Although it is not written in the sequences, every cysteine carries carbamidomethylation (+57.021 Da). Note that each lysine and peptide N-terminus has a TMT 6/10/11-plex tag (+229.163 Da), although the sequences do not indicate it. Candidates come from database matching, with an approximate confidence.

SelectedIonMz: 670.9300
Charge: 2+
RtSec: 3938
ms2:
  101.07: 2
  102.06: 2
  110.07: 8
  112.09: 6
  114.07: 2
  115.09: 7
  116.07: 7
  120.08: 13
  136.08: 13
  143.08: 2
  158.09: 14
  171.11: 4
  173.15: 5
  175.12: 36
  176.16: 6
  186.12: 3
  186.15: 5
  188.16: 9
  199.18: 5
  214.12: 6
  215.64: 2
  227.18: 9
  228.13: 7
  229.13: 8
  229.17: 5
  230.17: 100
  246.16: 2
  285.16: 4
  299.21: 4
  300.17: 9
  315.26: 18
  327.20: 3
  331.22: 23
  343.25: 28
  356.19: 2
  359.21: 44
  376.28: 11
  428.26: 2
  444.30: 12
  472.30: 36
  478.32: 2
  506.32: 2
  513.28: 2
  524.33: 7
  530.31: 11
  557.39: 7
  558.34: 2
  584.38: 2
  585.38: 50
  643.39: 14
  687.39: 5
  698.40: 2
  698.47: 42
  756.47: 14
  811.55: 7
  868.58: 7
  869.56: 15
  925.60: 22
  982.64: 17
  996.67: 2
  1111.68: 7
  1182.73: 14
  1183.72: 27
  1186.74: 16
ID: ELLIIGGVAAR (confident)
Modifications: only the fixed ones | Precursor error: +4.8 ppm | Explained intensity: 70% | Bonds covered: 9 of 10 | Species: Mus musculus | Measured neutral mass: 1339.845 Da
Ion assignments: 102.06: imm. E, 112.09: imm. R-17, 115.09: internal-AA-28, 143.08: internal-AA, 158.09: y1-17, 171.11: internal-IG, 175.12: y1, 199.18: internal-LL-28, 214.12: internal-GGV, 227.18: internal-LL, 228.13: internal-IGG, 229.13: y2-17, 230.17: intact tag, 246.16: y2, 285.16: internal-GGVA, 300.17: y3-17, 327.20: internal-IGGV, 331.22: a1, 359.21: b1, 444.30: a2, 472.30: b2, 513.28: y6-17, 530.31: y6, 557.39: a3, 585.38: b3, 643.39: y7, 698.47: b4, 756.47: y8, 811.55: b5, 868.58: b6, 869.56: y9, 925.60: b7, 982.64: y10

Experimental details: The origin of the sample is Mus musculus. Sample details: material: skeletal muscle. The digestion used trypsin. The instrument used was Q Exactive HF.